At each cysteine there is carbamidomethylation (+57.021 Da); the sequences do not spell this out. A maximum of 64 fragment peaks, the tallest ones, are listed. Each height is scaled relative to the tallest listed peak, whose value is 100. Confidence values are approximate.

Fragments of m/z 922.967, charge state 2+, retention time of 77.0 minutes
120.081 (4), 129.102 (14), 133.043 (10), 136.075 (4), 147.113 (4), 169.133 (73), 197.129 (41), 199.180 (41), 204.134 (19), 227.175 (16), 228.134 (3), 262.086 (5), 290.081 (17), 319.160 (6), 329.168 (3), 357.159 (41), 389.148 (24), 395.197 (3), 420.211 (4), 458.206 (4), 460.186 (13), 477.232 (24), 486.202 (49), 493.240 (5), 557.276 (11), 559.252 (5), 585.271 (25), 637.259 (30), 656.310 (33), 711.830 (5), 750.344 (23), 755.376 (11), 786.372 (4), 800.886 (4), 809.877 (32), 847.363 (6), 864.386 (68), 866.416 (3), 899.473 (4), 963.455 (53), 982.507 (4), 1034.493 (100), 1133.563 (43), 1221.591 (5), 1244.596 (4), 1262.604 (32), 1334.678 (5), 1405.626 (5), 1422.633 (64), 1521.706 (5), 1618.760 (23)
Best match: LIPVCEVAVNLCGTDGK
Chance of being right: 0.99
Formula: C78H133N21O26S2 | Matched intensity: 93% | Bonds covered: 16 of 16 | From protein: Carboxypeptidase (A0A3Q7IQ51) | Residues: 385-401 | Measured neutral mass: 1843.919 Da | Stretches of unproven order: none
Annotation:
ion	m/z
y1-H2O	129.102
imm C(cam)	133.043
y1	147.113
PV-CO internal	169.133
PV internal	197.129
a2	199.180
y2	204.134
b2	227.175
NL internal	228.134
CE-CO internal	262.086
CE internal	290.081
y3	319.160
PVC internal	357.159
VCE internal	389.148
y4	420.211
CEVA internal	460.186
y5	477.232
PVCE internal	486.202
PVCEV internal	585.271
y6	637.259
PVCEVA internal	656.310
y13^2+	711.830
y7	750.344
y15-H2O^2+	800.886
y15^2+	809.877
y8-NH3	847.363
y8	864.386
y16^2+	866.416
y9	963.455
y10	1034.493
y11	1133.563
y12-H2O	1244.596
y12	1262.604
y13	1422.633
y14	1521.706
y15	1618.760

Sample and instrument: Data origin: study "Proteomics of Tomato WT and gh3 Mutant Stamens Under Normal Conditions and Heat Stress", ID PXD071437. The sample was prepared from Solanum lycopersicum. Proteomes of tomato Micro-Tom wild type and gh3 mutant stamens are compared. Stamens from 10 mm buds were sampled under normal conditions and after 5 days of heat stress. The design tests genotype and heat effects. Digestion enzyme: trypsin. Data were collected on Q Exactive.